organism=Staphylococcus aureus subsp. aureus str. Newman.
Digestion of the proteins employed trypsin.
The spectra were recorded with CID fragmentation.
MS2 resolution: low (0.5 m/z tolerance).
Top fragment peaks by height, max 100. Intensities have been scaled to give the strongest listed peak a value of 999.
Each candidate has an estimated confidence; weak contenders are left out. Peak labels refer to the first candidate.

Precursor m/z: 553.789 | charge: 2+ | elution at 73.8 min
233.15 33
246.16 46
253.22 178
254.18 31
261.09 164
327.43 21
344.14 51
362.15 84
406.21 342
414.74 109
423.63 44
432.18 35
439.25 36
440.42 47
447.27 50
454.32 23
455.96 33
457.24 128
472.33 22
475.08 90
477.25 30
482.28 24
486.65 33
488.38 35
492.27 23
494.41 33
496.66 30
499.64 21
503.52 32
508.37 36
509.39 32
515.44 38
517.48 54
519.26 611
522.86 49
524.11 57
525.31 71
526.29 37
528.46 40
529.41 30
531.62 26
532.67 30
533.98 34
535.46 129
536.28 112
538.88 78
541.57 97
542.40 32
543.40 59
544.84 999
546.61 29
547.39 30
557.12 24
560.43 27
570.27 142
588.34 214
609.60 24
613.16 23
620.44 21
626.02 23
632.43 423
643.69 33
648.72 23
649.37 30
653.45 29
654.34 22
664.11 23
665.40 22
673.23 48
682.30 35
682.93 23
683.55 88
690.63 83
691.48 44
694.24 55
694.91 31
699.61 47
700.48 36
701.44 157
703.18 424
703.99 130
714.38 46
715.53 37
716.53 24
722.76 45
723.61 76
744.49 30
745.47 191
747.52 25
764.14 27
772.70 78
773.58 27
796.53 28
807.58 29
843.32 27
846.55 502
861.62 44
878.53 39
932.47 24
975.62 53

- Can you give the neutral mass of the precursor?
  The neutral mass is 1105.563 Da, from (m/z − 1.00728) × 2.

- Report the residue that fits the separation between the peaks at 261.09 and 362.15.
  The residue mass of threonine (T) is 101.05, which matches the gap of 101.06.

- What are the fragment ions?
  y2 246.16; y3 406.21; y4 519.26; y5 632.43; y6 745.47; y7 846.55; y8 975.62; b2 261.09; b3 362.15; b5 588.34; b6 701.44; b8 932.47; y7-H2O²⁺ 414.74; b3-H2O 344.14; b4-H2O 457.24; b5-H2O 570.27; b6-H2O 683.55; a2 233.15; prec-H2O²⁺ 544.84

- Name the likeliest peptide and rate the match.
  METLLLC(+57.02)AR
Reliability: 99%
Other candidates: none

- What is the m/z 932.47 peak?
  m/z 932.47 is labelled b8, which refers to the first 8 residues (METLLLCA), charge 1+.